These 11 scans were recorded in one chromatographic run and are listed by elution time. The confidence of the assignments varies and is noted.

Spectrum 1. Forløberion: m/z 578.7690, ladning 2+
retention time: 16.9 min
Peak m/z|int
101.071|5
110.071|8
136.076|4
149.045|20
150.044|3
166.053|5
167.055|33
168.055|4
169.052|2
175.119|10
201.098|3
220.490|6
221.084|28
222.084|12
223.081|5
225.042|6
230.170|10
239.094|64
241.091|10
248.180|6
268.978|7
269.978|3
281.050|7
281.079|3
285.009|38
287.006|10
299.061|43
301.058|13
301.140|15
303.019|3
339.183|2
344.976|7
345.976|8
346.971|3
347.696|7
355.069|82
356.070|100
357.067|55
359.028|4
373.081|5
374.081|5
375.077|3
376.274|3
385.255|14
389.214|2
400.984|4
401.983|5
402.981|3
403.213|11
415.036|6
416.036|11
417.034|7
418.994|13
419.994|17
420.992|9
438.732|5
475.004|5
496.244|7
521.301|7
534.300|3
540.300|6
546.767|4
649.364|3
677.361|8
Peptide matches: {"[+229.1629]-YFHQADM[+15.9949]": 0.50, "none of these": 0.50}
Annotated peaks:
101.071  Imm-Q
110.071  Imm-H
136.076  Imm-Y
166.053  y1
230.170  intact tag
281.079  y2
403.213  b4(2+)
438.732  b5(2+)
496.244  b6(2+)
540.300  b2
546.767  parent-CH4SO(2+)
649.364  a3
677.361  b3

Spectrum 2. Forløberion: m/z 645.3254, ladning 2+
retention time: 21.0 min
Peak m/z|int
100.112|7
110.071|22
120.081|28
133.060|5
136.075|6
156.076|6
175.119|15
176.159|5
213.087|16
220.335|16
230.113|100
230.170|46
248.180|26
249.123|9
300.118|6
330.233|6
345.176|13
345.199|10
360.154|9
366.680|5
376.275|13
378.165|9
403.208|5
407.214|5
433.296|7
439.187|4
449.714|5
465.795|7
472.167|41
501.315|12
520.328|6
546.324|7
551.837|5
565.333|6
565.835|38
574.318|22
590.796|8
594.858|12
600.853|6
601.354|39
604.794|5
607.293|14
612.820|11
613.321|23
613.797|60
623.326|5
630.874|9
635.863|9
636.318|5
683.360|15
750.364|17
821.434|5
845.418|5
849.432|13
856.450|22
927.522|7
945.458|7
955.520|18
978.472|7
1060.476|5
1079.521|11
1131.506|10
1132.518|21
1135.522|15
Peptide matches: {"[+229.1629]-DFDM[+31.9898]SGK[+229.1629]": 0.40, "none of these": 0.60}
Annotated peaks:
120.081  Imm-F
230.170  intact tag
345.199  b1
376.275  y1
433.296  y2
520.328  y3
607.293  b3
636.318  parent-H2O(2+)
683.360  y4
945.458  y6

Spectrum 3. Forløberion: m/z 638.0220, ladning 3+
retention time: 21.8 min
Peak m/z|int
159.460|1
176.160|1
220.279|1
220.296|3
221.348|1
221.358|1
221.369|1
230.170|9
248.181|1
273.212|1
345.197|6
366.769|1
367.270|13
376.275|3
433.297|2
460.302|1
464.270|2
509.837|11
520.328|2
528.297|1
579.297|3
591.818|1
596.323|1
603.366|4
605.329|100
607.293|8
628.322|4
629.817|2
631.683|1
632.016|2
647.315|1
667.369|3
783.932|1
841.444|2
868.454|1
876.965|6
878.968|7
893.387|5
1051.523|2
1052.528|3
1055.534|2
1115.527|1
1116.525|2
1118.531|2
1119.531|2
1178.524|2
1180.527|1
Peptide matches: {"[+229.1629]-DSTNMDVADK[+229.1629]K[+229.1629] picked at isotope +1": 0.99}
Modifications: a TMT 6/10/11-plex tag on the N-terminus, a TMT 6/10/11-plex tag on K10 and a TMT 6/10/11-plex tag on K11
Annotated peaks:
230.170  intact tag
345.197  b1
367.270  y2(2+)
376.275  y1
460.302  y4(2+)
509.837  y5(2+)
631.683  parent-H2O(3+)
632.016  parent-NH3(3+)
647.315  b4
783.932  y10(2+)
893.387  b6
1178.524  b9

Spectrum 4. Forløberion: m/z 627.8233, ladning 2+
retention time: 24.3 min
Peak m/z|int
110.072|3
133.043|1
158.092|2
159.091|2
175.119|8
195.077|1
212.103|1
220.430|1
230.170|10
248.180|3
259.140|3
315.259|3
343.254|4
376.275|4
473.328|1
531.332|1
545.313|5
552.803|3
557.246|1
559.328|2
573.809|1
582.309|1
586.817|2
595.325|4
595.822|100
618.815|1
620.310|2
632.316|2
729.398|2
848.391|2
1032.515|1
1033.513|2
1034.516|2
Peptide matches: {"[+229.1629]-ISEM[+15.9949]SWTR": 0.45, "none of these": 0.55}
Annotated peaks:
158.092  y1-NH3
159.091  Imm-W
175.119  y1
230.170  intact tag
259.140  y2-NH3
315.259  a1
343.254  b1
531.332  a3
559.328  b3
595.822  parent-CH4SO(2+)
618.815  parent-H2O(2+)
632.316  y5-CH4SO
729.398  b5-CH4SO
848.391  y7-CH4SO

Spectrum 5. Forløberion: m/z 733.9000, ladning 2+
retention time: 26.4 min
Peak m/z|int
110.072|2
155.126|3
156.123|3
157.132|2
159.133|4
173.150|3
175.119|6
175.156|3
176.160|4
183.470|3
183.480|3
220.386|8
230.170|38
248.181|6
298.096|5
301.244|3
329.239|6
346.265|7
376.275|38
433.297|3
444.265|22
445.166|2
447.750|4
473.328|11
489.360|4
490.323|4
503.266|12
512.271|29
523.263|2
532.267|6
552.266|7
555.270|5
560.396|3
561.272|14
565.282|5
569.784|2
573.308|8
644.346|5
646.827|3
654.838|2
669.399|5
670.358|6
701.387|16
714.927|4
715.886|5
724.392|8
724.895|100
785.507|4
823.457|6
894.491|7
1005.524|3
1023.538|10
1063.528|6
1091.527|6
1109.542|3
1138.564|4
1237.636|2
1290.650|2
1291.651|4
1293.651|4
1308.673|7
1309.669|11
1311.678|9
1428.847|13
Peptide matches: unidentified

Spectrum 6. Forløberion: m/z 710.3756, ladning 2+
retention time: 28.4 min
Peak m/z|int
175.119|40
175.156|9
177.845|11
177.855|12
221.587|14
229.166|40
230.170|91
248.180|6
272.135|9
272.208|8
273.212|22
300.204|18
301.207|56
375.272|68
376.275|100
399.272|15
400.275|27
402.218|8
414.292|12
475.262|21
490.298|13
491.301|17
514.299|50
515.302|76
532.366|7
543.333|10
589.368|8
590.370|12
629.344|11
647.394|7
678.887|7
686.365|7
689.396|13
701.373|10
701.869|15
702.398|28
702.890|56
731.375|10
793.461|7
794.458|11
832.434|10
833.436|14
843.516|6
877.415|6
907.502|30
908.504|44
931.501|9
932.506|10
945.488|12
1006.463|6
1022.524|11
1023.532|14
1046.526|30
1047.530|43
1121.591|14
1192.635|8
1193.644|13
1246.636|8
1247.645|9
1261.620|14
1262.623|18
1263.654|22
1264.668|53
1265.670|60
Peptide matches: {"[+229.1629]-AIQ[+0.9840]C[+57.0215]LESVNR": 0.50, "none of these": 0.50}
Annotated peaks:
175.119  y1
230.170  intact tag
272.135  y2-NH3
273.212  a1
301.207  b1
414.292  b2
475.262  y4
543.333  b3
701.373  parent-H2O(2+)
701.869  parent-NH3(2+)
877.415  y7
945.488  b6
1006.463  y8

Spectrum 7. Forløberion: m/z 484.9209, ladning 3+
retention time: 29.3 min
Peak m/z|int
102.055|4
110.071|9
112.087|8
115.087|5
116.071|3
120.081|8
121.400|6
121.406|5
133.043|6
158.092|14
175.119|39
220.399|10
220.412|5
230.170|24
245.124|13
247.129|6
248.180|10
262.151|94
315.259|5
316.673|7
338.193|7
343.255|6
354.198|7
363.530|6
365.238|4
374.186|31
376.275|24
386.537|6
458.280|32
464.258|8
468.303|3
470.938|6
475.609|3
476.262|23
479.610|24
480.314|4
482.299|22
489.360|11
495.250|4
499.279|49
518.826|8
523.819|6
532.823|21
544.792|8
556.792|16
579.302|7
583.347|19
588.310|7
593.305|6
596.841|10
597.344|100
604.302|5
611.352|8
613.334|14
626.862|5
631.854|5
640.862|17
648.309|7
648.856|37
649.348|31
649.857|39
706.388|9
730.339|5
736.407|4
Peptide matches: {"[+229.1629]-MRDDLEAFAR": 0.85, "none of these": 0.15}
Modifications: a TMT 6/10/11-plex tag on the N-terminus
Mass error: +1.0 ppm
Termini: one end was not made by the enzyme
Annotated peaks:
102.055  Imm-E
112.087  Imm-R-NH3
120.081  Imm-F
158.092  y1-NH3
175.119  y1
230.170  intact tag
316.673  b3(2+)
374.186  b4(2+)
464.258  y4
495.250  b6(2+)
593.305  y5
604.302  b8(2+)
706.388  y6
730.339  b4-NH3

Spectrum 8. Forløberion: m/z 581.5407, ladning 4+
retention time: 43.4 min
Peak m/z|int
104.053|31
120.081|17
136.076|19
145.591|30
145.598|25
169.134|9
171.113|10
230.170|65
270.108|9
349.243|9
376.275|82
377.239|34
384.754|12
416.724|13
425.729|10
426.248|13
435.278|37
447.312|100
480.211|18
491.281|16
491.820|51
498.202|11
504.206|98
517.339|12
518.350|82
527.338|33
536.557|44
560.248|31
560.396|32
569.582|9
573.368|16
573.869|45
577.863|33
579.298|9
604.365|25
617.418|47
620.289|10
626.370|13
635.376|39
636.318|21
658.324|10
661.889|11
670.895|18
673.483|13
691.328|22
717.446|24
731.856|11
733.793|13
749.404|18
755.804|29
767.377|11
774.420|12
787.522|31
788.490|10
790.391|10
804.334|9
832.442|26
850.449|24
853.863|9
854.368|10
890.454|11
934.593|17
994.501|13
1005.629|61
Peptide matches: {"[+229.1629]-ETC[+57.0215]AVAFGYEDPVVAAK[+229.1629] plus a calcium ion in place of two protons (+37.947 Da), site not determined": 0.90}
Protein: Large ribosomal subunit protein uL10 (rplJ, A0ABX6NLF8)
Annotated peaks:
120.081  Imm-F
136.076  Imm-Y
230.170  intact tag
376.275  y1
447.312  y2
518.350  y3
617.418  y4
620.289  b3
658.324  y10(2+)
691.328  b4
731.856  y11(2+)
767.377  y12(2+)
790.391  b5

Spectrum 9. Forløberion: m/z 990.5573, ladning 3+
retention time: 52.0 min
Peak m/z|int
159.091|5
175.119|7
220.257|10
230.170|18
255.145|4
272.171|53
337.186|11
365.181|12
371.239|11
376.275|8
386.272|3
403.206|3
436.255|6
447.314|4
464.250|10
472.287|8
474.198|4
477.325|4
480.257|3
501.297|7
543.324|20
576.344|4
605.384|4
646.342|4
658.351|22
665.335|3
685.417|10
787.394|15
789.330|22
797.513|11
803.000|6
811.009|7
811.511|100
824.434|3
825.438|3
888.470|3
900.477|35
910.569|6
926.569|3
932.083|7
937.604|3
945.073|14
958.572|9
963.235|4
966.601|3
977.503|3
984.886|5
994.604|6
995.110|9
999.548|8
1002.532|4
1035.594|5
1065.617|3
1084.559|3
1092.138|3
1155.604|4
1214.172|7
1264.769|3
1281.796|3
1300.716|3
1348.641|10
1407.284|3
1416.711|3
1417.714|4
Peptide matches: {"[+229.1629]-RDALPALANLK[+229.1629]PTC[+47.9847]VLEDATVPR": 0.90}
Modifications: a TMT 6/10/11-plex tag on the N-terminus, a TMT 6/10/11-plex tag on K11 and trioxidation on C14
Mass error: +2.7 ppm
Protein: FAD-binding protein (DQK91_10490, A0A6P1ZFW2)
Annotated peaks:
175.119  y1
230.170  intact tag
255.145  y2-NH3
272.171  y2
371.239  y3
386.272  b1
472.287  y4
501.297  b2
543.324  y5
576.344  b9(2+)
658.351  y6
685.417  b4
787.394  y7
803.000  b11-NH3(2+)
811.511  b11(2+)
900.477  y8
910.569  b13(2+)
966.601  b7
984.886  parent-NH3(3+)
999.548  y9
1002.532  y16(2+)
1035.594  b15(2+)
1092.138  b16(2+)
1214.172  b18(2+)
1264.769  b10
1348.641  y12

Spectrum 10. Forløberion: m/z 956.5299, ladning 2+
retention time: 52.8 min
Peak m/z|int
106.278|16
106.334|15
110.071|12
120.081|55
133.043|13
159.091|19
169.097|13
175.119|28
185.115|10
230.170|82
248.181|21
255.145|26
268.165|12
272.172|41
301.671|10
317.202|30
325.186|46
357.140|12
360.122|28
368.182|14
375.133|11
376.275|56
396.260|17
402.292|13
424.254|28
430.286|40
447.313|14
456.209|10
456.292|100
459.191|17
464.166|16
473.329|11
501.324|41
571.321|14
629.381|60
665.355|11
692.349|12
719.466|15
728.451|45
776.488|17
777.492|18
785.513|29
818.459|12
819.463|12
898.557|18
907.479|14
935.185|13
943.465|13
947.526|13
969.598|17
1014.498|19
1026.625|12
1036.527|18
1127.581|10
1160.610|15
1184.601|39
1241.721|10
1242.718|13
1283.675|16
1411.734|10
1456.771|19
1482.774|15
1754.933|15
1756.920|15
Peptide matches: {"[+229.1629]-SLAQVGLAGWEDALPR": 0.99}
Modifications: a TMT 6/10/11-plex tag on the N-terminus
Mass error: +1.9 ppm
Protein: Glycine betaine/L-proline ABC transporter ATP-binding protein (DQK91_00750, A0A6P1ZPP9)
Termini: one end was not made by the enzyme
Annotated peaks:
159.091  Imm-W
175.119  y1
230.170  intact tag
255.145  y2-NH3
272.172  y2
317.202  b1
402.292  a2
430.286  b2
456.292  y4
473.329  a3
501.324  b3
571.321  y5
629.381  b4
728.451  b5
898.557  b7
943.465  y8
947.526  parent-H2O(2+)
969.598  b8
1014.498  y9
1026.625  b9
1127.581  y10
1184.601  y11
1283.675  y12
1411.734  y13
1456.771  b12
1482.774  y14

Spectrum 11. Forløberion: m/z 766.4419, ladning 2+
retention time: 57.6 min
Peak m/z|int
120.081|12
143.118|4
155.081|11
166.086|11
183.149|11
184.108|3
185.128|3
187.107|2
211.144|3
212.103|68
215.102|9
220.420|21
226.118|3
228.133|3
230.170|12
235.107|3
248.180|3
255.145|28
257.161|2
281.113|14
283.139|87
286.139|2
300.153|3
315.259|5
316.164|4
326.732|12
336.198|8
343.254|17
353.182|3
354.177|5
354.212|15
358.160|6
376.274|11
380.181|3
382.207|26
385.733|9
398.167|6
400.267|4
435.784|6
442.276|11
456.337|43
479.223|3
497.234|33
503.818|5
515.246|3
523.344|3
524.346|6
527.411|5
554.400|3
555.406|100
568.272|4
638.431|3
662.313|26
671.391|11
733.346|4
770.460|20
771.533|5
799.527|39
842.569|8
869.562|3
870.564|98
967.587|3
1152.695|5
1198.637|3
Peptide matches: {"[+229.1629]-IIVPFAPGGAVDF": 0.99}
Modifications: a TMT 6/10/11-plex tag on the N-terminus
Mass error: +2.8 ppm
Protein: Tripartite tricarboxylate transporter substrate binding protein (DQK91_02585, A0A6P1ZQS4)
Termini: one end was not made by the enzyme
Annotated peaks:
120.081  Imm-F
155.081  int. PG
166.086  y1
187.107  int. VD-CO
212.103  int. PGG
215.102  int. VD
226.118  int. APG
228.133  int. GAV
230.170  intact tag
281.113  y2
283.139  int. APGG
286.139  int. AVD
315.259  a1
316.164  int. PFA
343.254  b1
380.181  y3
382.207  int. PGGAV
456.337  b2
497.234  int. PGGAVD
527.411  a3
555.406  b3
662.313  y7
733.346  y8
771.533  a5
799.527  b5
842.569  a6
870.564  b6
1152.695  b10

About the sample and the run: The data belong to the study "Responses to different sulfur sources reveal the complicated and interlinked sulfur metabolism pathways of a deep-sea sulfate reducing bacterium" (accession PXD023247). Sampled organism(s): Oceanidesulfovibrio marinus. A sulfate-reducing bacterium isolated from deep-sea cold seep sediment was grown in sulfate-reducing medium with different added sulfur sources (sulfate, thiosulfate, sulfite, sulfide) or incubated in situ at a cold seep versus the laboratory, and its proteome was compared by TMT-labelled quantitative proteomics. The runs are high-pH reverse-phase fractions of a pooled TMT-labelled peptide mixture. Conditions of this sample: run type: fraction series; strain: CS1; material: cells. Digestion of the proteins employed trypsin. Fragmentation by HCD; spectra measured on Q Exactive Plus.